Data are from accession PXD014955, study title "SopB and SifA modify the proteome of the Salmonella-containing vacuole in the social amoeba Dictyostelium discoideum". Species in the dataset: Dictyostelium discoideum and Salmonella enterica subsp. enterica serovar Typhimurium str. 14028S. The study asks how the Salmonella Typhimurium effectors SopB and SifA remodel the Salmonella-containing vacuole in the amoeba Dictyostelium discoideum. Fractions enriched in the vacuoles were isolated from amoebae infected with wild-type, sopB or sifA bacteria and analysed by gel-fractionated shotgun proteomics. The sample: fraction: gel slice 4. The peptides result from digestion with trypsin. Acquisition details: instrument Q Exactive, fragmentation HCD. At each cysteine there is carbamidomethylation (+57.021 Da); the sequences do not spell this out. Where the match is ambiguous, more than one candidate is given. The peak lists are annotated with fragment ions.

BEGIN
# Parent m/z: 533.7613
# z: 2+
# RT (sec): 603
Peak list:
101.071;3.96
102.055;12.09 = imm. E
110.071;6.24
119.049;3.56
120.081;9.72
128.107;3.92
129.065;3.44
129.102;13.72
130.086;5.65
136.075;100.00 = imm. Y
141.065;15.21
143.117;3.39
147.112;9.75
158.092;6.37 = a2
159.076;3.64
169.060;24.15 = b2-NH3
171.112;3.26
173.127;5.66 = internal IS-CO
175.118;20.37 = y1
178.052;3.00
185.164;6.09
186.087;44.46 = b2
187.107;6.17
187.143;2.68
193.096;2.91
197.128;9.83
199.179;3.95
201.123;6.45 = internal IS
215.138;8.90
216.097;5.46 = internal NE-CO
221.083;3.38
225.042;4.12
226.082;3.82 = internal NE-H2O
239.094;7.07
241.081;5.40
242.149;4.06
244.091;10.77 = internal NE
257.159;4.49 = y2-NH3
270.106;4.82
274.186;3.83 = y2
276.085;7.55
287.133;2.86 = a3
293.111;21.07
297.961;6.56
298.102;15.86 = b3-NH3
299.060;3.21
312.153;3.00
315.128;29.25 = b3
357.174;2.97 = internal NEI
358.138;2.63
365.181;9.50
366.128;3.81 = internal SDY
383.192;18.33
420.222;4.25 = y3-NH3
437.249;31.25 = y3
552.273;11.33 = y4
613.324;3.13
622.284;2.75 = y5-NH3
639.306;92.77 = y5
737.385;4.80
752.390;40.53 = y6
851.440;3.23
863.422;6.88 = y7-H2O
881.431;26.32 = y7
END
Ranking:
1. ANEISDYVR (0.99)
Modifications: none
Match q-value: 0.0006
Organism: Dictyostelium discoideum
Residues whose order the peaks leave open: A1-N2